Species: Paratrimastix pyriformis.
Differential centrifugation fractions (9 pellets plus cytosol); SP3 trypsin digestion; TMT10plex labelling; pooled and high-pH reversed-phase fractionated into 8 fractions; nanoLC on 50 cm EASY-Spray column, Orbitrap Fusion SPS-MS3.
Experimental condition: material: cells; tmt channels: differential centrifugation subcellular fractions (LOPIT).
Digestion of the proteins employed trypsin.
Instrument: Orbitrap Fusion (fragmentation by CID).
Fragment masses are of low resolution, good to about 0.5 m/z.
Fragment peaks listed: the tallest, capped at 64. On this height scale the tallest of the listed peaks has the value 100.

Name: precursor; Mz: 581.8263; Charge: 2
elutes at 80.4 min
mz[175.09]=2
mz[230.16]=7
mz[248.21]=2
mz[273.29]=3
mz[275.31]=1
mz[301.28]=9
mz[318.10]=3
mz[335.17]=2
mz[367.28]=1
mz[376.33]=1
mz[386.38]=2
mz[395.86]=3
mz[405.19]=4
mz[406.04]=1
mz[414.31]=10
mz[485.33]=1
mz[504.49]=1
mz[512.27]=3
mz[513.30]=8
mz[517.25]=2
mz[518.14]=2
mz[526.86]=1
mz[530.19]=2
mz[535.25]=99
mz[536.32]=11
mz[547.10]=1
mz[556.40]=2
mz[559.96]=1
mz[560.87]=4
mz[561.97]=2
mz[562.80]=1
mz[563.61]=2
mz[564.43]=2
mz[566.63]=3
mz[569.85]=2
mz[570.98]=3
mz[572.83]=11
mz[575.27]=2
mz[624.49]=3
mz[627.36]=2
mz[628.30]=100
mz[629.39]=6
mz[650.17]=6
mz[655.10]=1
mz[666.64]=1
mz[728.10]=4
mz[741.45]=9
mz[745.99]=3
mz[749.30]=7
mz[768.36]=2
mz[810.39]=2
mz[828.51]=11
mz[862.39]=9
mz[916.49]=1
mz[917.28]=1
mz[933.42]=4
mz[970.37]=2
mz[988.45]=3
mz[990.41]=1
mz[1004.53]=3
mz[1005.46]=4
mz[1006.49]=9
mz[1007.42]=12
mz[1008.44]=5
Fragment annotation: y4 (535.25) | y5 (650.17) | y6 (749.30) | y7 (862.39) | b1 (301.28) | b2 (414.31) | b3 (513.30) | b4 (628.30) | b5 (741.45) | b6 (828.51) | b7 (988.45) | y2-NH3 (318.10) | y3-NH3 (405.19) | b6-H2O (810.39) | b7-H2O (970.37) | a1 (273.29) | p-H2O^2 (572.83) | y3-NH3 M+1 (406.04) | y4 M+1 (536.32) | b4 M+1 (629.39)
Best match: [TMT6plex]-ALVDLSC[Carbamidomethyl]R
Reliability: high, 99%
Modified residues: a TMT 6/10/11-plex tag on the N-terminus and carbamidomethylation on C7
Chemical formula: C46[13C]4H88N13[15N]O15S
Theoretical neutral mass: 1161.6379 Da
Precursor mass error: +0.1 ppm
Intensity explained: 73%
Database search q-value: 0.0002
Precursor neutral mass: 1161.638 Da
Stretches of unproven order: none